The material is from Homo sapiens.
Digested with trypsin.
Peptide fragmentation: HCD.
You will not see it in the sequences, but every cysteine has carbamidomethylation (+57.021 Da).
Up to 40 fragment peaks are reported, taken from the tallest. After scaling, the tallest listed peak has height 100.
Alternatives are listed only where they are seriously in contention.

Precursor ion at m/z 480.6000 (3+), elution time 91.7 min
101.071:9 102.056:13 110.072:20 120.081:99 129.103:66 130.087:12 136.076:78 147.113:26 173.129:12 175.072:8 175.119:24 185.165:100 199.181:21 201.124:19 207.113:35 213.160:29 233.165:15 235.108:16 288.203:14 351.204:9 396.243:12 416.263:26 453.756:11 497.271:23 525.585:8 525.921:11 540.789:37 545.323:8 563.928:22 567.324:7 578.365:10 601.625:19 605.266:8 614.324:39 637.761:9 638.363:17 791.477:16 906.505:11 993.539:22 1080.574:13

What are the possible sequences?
{"VLFSSN[+0.9840]GGVVKGFK": 0.99}

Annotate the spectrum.
120.081 is immonium F; 129.103 is y1-H2O; 130.087 is y1-NH3; 147.113 is y1; 175.072 is int SS; 185.165 is a2; 207.113 is int FS-CO; 213.160 is b2; 235.108 is int FS; 351.204 is y3; 396.243 is y8++; 453.756 is y9++; 497.271 is y10++; 540.789 is y11++; 578.365 is y5; 614.324 is y12++; 791.477 is y8; 906.505 is y9; 993.539 is y10; 1080.574 is y11

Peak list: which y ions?
y1, y3, y5, y8, y9, y10, y11 and y12.

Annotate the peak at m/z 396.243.
At m/z 396.243: y8++, corresponding to the last 8 residues (GGVVKGFK), charge 2+.

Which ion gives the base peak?
Identity of m/z 185.165: a2 - the first 2 residues (VL), charge 1+, minus CO.